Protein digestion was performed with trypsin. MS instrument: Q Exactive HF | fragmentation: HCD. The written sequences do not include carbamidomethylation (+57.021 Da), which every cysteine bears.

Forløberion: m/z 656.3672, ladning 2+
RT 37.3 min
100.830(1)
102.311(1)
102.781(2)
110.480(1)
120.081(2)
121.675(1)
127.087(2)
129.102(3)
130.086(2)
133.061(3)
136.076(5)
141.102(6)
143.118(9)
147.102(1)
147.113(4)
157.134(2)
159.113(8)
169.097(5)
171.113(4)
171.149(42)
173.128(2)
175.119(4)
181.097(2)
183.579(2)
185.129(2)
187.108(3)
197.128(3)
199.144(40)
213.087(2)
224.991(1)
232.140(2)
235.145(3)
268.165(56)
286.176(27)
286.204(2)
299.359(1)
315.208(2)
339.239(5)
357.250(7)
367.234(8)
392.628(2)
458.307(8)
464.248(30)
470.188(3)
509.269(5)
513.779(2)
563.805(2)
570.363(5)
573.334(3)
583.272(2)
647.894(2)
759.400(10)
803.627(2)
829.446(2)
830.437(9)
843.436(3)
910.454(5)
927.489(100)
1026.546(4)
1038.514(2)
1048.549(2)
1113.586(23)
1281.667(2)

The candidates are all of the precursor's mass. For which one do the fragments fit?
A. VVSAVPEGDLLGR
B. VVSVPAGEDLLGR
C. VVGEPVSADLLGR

Candidate B: VVSVPAGEDLLGR.

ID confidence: high, 99%
Ion assignments: 927.489: y9+, 268.165: b3-H2O+, 171.149: a2+, 199.144: b2+, 464.248: y9++, 286.176: b3+, 1113.586: y11+, 759.400: y7+, 143.118: internal LG-CO, 830.437: y8+, 159.113: internal VS-CO, 367.234: b4-H2O+, 458.307: y4+, 141.102: internal PA-CO, 910.454: y9-NH3+, 169.097: internal PA, 171.113: internal LG, 1026.546: y10+, 175.119: y1+, 573.334: y5+, 187.108: internal VS, 197.128: internal VP, 470.188: internal PAGED, 232.140: y2+, 513.779: y10++, 583.272: internal PAGEDL